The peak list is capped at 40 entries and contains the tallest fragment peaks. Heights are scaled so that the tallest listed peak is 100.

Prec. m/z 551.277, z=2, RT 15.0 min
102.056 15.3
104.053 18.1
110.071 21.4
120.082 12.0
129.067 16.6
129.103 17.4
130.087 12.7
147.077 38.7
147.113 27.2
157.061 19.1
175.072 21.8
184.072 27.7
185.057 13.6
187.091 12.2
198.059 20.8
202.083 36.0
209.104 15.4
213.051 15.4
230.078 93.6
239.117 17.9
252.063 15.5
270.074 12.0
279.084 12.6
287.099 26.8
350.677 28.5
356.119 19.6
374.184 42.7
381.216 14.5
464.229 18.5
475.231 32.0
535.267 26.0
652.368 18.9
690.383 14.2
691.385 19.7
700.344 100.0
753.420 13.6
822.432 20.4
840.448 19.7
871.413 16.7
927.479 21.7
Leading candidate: SSSSTSALAYK
Confidence: very high
Next best: none in contention
PTMs: none | Monoisotopic mass: 1100.5350 Da | Cleavages seen: 6 of 10 | Protein's organism: Saccharomyces cerevisiae | Measured neutral mass: 1100.539 Da | Specificity: one end was not made by the enzyme | Residues whose order the peaks leave open: S6-L8, A9-Y10
Assignments: {"147.077": "a(2)", "147.113": "y(1)", "175.072": "b(2)", "927.479": "y(9)", "822.432": "y(8)-H2O", "840.448": "y(8)", "157.061": "b(2)-H2O", "652.368": "y(6)", "129.103": "y(1)-H2O", "381.216": "y(3)", "753.420": "y(7)", "130.087": "y(1)-NH3"}

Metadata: Species: Saccharomyces cerevisiae. Recorded for this sample: material: mitochondria; genotype: wild type; method: Orbitrap Exploris 480, DDA positive mode. The protein sample was treated with trypsin for digestion. The technique used to fragment the peptides was HCD.